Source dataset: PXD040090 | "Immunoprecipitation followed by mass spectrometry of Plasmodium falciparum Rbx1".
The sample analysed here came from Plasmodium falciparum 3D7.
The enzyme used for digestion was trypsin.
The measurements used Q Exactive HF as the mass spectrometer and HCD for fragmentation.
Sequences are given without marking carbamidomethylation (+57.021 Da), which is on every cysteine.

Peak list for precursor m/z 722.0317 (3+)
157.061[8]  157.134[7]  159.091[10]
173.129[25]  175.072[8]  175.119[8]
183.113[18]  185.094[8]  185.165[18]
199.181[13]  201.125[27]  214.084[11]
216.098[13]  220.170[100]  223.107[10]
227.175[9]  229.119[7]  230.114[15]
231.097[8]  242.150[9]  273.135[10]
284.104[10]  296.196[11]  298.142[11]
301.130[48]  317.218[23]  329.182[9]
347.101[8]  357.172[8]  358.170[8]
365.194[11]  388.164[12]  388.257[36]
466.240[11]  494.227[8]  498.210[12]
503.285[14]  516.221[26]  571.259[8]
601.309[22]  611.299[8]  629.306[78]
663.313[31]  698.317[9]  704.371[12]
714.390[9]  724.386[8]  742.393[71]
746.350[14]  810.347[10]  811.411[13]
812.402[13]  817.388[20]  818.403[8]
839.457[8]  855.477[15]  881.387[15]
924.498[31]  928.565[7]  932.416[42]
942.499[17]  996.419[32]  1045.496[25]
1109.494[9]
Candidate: YHSQLIISLLDAM(+15.99)CDAGLK
How sure: confident, 99%
PTMs: oxidation on M13
Precursor mass error: +1.3 ppm
Share of listed intensity explained: 69%
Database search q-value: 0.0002
Organism: Plasmodium falciparum
Measured neutral mass: 2163.073 Da
Fragment assignments:
173.129,int IS-CO
183.113,int IS-H2O
199.181,int LI-CO
201.125,int IS
216.098,int SQ
227.175,int LI
229.119,int LD
242.150,int QL
273.135,a2
301.130,b2
317.218,y3
329.182,int SQL
347.101,int CDA
388.164,b3
388.257,y4
466.240,int HSQL
498.210,b4-H2O
503.285,y5
516.221,b4
601.309,a5
611.299,b5-H2O
629.306,b5
663.313,y6
714.390,a6
724.386,b6-H2O
742.393,b6
746.350,y7-CH4SO
810.347,y7
817.388,y8-CH4SO
855.477,b7
881.387,y8
924.498,b8-H2O
932.416,y9-CH4SO
942.499,b8
996.419,y9
1045.496,y10-CH4SO
1109.494,y10